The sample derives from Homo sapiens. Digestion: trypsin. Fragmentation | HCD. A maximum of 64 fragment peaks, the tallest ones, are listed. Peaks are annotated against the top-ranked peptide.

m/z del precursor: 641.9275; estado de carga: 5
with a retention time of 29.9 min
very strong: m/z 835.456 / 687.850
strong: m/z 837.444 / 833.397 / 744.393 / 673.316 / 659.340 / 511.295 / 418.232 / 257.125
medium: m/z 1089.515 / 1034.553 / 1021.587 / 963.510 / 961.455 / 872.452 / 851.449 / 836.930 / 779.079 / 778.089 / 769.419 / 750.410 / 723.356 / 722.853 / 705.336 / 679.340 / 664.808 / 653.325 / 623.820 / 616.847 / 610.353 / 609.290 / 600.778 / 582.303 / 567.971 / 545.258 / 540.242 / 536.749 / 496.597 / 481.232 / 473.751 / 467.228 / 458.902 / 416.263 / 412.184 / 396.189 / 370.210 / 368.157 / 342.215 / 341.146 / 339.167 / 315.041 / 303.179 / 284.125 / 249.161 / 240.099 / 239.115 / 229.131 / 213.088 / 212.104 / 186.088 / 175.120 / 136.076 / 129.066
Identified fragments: 175.12: y1 +R | 303.18: y2 +Q | 416.26: y3 +L | 835.46: y7 | 418.23: y7(2+) | 963.51: y8 +Q | 1034.55: y9 +A | 582.30: y10(2+) +E | 705.34: b5 | 833.40: b6 +Q | 961.46: b7 +Q | 481.23: b7(2+) | 1089.52: b8 +Q | 545.26: b8(2+) | 609.29: b9(2+) +Q | 673.32: b10(2+) +Q | 722.85: b11(2+) +V | 473.75: y8-NH3(2+) | 623.82: y11-H2O(2+) | 659.34: y12-H2O(2+) | 687.85: y13-H2O(2+) | 744.39: y14-H2O(2+) | 836.93: y17-H2O(2+) | 872.45: y18-H2O(2+) | 536.75: b8-NH3(2+) | 600.78: b9-NH3(2+) | 664.81: b10-NH3(2+) | 249.16: a2 | 129.07: int AG | 186.09: int QG | 229.13: int QQ-CO | 257.13: int QQ | 136.08: imm. Y | 723.36: b11(2+) M+1
Assignment: LYQHYQQQQQVAGGALGATEAQPQGHLQR
P(correct): 99%
Mods: none | Elemental formula: C138H213N45O44 | Calculated monoisotopic mass: 3204.5813 Da | Error: +6.2 ppm | Matched intensity: 65% | Observed mass: 3204.601 Da | Stretches of unproven order: L1-Y5, A12-T19, P23-H26